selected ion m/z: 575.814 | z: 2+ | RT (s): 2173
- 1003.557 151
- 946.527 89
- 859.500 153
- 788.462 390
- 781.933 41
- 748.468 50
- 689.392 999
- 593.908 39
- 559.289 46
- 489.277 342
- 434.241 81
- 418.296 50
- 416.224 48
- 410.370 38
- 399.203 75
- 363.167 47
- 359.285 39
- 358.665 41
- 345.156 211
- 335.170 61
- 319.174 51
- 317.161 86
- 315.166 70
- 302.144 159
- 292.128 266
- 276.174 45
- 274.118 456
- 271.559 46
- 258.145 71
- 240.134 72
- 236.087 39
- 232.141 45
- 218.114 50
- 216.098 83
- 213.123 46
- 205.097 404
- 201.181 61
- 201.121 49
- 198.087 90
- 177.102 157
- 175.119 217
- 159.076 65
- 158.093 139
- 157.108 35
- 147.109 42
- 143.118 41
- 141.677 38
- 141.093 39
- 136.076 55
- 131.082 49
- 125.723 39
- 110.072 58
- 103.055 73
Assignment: FGSAVLSGLSGR - confident, 99%
Elemental formula: C50H83N15O16 | Calculated mass: 1149.6142 Da | Matched intensity: 80% | Backbone bonds with an ion: 9 of 11 | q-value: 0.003 | From protein: malate dehydrogenase (PCOR1329_LOCUS67724, A0ABN9WIN2) | Residues: 332-343 | Precursor neutral mass: 1149.613 Da | Order taken from the database: L6-S7, G8-L9
Explained peaks: 689.392 [y7]; 274.118 [b3-H2O]; 205.097 [b2]; 788.462 [y8]; 489.277 [y5]; 292.128 [b3]; 175.119 [y1]; 345.156 [b4-H2O]; 302.144 [y3-NH3]; 177.102 [a2]; 859.500 [y9]; 1003.557 [y11]; 158.093 [y1-NH3]; 198.087 [int GSA-H2O]; 946.527 [y10]; 216.098 [int GSA]; 240.134 [int SAV-H2O]; 258.145 [int SAV]; 315.166 [int GSAV]; 159.076 [int SA]; 335.170 [a4]; 319.174 [y3]; 201.121 [int LS]; 131.082 [int SA-CO]; 363.167 [b4]; 559.289 [y6-NH3]; 232.141 [y2]; 157.108 [y1-H2O]

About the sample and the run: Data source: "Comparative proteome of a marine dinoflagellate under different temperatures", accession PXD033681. Species: Prorocentrum donghaiense. Conditions of this sample: material: cells; medium: K medium in filtered seawater (30 psu); itraq mix: 19, 22, 25 and 28 °C, two biological replicates each. Proteins were proteolysed with trypsin. MS2 spectra: HCD, acquired on Q Exactive.